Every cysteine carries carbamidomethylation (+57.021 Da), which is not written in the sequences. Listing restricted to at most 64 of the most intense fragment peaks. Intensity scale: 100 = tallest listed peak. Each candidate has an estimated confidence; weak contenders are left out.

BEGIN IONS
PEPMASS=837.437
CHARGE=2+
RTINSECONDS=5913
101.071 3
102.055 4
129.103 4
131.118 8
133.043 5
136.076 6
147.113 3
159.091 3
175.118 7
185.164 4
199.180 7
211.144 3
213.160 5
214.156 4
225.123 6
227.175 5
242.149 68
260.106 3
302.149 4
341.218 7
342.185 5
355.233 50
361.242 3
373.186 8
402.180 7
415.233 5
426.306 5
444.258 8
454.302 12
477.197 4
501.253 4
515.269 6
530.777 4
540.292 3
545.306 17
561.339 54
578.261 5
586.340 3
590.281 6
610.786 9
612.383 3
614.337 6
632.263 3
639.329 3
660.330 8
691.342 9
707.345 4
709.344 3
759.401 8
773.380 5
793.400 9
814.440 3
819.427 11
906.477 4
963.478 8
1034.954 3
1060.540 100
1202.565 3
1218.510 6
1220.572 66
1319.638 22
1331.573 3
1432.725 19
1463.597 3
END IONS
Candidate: IQLVCPGFVDTPATR
Confidence: near certain, 99%
Calculated mass: 1672.8607 Da
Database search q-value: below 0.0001
Neutral mass: 1672.859 Da
Order taken from the database: I1-Q2, P12-T14
Assignments: 1060.540 (y10), 242.149 (b2), 1220.572 (y11), 355.233 (b3), 1319.638 (y12), 1432.725 (y13), 545.306 (y5), 454.302 (b4), 610.786 (y11 2+), 963.478 (y9), 759.401 (y7), 660.330 (y6), 444.258 (y4), 175.118 (y1), 341.218 (int(QLV)), 225.123 (b2-NH3), 614.337 (b5), 133.043 (imm C(cam)), 213.160 (int(LV)), 426.306 (a4), 906.477 (y8), 302.149 (int(PGF)), 185.164 (int(LV-CO)), 530.777 (y10 2+), 214.156 (a2), 101.071 (imm Q), 260.106 (int(VC)), 586.340 (a5), 1202.565 (y11-H2O)

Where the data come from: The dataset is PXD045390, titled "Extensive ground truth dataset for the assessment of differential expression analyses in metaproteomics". The protein sample was treated with trypsin for digestion. How were the spectra acquired? On Orbitrap Exploris 480, using HCD.